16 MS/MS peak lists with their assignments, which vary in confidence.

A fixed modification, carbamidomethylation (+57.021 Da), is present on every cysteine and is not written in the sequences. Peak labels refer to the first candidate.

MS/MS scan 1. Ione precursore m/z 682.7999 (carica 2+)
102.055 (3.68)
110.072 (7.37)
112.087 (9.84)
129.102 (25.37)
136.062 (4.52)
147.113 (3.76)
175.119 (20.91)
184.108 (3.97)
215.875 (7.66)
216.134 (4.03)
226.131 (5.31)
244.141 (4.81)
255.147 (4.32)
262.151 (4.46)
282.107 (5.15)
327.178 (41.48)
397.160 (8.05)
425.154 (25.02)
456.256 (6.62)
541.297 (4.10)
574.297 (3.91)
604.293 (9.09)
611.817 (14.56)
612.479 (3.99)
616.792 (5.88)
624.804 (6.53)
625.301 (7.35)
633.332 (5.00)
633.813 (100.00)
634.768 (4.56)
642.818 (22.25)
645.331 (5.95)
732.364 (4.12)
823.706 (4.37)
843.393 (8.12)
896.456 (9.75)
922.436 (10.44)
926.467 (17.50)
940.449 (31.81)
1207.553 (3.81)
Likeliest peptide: no peptide assigned

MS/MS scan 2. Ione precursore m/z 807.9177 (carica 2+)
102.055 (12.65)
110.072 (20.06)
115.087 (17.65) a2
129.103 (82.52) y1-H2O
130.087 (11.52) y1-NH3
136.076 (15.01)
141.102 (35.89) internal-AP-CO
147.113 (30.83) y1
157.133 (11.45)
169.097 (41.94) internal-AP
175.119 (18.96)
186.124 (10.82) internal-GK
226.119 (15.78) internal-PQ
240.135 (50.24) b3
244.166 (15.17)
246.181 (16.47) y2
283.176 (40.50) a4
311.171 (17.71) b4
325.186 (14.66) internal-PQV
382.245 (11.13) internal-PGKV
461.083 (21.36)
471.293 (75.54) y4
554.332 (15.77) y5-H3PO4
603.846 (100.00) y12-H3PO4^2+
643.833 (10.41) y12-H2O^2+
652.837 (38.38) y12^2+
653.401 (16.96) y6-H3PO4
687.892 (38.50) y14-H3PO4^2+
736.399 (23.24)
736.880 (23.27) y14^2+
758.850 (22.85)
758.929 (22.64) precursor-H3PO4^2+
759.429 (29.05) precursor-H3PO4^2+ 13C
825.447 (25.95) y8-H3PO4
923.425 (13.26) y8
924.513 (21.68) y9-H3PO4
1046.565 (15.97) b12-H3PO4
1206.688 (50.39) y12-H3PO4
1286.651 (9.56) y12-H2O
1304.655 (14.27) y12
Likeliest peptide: AAPAPGKVGDVT(ph)PQVK
Est. probability: 99%

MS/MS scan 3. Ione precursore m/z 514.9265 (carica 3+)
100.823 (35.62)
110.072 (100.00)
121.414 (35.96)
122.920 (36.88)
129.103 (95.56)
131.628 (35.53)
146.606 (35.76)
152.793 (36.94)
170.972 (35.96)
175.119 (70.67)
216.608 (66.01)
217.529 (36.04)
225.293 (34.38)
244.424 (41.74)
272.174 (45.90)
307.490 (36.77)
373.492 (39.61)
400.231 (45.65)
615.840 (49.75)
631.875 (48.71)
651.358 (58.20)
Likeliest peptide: unknown

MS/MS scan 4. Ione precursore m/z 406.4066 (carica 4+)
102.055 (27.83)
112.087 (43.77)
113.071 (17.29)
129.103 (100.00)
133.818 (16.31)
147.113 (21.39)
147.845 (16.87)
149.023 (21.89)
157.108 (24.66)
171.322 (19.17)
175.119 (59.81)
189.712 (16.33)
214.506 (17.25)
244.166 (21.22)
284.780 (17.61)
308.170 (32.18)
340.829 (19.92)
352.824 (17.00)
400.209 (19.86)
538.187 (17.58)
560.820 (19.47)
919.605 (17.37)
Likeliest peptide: unknown

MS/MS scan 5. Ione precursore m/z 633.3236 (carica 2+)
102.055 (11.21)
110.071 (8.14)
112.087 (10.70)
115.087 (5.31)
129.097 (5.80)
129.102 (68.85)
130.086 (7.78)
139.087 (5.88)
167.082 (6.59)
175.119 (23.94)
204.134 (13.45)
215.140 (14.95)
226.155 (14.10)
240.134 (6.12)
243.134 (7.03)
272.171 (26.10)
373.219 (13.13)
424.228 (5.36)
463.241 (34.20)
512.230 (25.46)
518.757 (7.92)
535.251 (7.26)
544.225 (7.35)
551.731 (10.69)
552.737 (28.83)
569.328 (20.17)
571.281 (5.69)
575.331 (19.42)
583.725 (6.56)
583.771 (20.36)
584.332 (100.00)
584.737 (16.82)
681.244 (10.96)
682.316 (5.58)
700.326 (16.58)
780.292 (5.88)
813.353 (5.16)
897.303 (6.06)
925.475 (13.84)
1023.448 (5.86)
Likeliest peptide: unassigned

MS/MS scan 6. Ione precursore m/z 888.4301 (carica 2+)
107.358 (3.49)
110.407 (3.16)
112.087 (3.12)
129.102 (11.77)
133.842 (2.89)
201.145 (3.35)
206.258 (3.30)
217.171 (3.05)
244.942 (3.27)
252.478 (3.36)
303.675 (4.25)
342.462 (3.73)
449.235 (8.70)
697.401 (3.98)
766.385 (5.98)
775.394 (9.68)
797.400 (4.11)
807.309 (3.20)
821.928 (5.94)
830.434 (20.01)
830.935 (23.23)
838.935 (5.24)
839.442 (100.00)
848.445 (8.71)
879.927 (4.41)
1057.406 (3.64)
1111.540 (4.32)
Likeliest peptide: no reliable match

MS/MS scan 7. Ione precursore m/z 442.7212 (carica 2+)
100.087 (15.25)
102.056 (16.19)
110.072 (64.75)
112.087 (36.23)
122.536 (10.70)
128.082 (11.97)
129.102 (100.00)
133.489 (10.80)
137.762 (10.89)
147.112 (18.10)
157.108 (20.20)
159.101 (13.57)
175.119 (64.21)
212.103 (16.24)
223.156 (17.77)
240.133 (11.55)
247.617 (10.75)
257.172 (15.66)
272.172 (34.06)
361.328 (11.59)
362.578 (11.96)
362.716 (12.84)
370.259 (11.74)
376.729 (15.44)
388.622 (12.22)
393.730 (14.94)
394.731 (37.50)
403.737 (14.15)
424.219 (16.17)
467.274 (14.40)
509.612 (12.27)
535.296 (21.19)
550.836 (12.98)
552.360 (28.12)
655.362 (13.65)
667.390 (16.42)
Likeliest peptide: unknown

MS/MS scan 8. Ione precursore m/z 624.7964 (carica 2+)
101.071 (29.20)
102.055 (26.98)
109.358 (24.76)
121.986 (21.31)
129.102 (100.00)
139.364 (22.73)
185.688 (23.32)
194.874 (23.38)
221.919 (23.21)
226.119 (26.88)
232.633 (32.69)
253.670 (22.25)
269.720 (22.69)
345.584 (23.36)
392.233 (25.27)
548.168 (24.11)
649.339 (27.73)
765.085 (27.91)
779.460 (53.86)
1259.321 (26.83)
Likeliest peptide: unassigned

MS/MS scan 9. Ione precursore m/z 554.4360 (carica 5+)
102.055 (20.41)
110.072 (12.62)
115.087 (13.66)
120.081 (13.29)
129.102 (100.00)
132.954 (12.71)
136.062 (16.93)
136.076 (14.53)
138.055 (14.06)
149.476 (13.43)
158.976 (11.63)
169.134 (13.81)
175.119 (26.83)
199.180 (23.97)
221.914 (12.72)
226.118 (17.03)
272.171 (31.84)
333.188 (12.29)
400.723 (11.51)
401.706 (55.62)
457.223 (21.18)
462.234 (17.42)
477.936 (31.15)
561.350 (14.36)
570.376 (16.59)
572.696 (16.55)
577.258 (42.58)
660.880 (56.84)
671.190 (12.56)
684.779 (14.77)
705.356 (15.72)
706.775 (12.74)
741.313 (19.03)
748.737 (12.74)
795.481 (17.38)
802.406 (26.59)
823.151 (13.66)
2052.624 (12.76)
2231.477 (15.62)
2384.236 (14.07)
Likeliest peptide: none found

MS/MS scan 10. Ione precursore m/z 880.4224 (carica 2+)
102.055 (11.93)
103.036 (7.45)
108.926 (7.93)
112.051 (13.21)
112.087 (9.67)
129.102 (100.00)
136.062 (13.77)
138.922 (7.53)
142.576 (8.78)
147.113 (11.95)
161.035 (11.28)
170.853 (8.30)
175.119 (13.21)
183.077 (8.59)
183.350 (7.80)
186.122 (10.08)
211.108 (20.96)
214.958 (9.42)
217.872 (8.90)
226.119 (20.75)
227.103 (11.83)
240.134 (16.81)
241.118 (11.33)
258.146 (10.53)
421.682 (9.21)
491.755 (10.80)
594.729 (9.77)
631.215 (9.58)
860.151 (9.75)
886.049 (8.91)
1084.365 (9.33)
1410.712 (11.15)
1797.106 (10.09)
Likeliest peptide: unassigned

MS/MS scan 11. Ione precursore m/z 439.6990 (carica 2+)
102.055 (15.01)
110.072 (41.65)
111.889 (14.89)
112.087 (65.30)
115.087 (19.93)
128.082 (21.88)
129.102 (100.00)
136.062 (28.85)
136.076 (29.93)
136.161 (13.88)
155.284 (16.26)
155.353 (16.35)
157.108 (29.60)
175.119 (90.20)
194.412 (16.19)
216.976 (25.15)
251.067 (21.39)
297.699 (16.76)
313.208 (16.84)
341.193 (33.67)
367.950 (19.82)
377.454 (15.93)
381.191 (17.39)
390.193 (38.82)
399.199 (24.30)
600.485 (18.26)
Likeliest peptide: unidentified

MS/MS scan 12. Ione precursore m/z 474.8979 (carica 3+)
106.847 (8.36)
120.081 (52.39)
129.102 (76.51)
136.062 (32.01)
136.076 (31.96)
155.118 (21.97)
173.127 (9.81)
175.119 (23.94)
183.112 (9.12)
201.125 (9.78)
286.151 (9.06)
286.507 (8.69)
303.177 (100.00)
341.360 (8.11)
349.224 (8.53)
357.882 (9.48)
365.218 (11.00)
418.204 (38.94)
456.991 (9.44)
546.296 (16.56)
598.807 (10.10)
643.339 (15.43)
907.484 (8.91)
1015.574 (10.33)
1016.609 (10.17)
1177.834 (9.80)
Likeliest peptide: no reliable match

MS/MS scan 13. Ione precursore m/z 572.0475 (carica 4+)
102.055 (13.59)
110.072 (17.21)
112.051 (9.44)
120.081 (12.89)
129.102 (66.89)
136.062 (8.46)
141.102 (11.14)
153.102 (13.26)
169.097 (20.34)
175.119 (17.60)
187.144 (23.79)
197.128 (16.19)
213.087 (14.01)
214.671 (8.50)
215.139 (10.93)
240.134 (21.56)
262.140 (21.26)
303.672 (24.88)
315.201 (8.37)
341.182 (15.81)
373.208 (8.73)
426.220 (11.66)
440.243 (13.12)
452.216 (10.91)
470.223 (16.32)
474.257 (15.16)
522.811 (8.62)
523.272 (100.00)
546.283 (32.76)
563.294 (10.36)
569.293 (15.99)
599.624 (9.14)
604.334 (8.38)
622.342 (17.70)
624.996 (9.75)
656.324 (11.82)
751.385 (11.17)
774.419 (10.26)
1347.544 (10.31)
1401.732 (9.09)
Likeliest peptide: not identified

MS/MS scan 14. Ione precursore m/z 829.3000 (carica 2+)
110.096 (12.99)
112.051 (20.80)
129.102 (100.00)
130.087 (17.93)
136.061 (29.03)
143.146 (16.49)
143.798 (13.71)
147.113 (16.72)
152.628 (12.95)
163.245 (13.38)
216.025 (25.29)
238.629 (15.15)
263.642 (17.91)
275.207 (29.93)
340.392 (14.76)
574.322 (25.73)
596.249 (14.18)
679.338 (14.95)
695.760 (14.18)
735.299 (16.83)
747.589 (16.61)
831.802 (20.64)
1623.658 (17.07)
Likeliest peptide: no peptide assigned

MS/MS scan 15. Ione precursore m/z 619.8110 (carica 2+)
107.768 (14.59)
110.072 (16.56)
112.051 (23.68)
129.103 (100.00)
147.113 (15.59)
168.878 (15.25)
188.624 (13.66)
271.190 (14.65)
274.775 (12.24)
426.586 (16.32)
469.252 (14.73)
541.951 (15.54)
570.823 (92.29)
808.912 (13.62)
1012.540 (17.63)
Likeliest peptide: not identified

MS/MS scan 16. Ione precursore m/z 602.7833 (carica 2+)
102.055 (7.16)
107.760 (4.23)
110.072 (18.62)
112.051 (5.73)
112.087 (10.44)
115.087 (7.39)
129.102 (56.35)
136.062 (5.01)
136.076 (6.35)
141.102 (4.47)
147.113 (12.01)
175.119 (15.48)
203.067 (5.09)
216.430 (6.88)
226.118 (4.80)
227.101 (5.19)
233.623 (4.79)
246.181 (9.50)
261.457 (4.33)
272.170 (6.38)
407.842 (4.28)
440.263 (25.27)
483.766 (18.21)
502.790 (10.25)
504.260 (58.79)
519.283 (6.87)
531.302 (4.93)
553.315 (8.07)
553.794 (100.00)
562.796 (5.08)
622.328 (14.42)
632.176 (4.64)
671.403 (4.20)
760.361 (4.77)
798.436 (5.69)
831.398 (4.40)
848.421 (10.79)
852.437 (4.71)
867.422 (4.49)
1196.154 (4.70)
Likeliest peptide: none found

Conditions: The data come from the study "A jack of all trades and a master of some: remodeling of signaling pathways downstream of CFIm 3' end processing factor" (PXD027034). Sample: Homo sapiens. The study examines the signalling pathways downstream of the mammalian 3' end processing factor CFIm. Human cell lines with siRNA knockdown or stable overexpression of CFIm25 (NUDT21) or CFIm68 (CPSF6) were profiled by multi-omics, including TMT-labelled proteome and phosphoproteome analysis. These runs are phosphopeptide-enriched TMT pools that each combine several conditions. Note that the instrument was Q Exactive HF.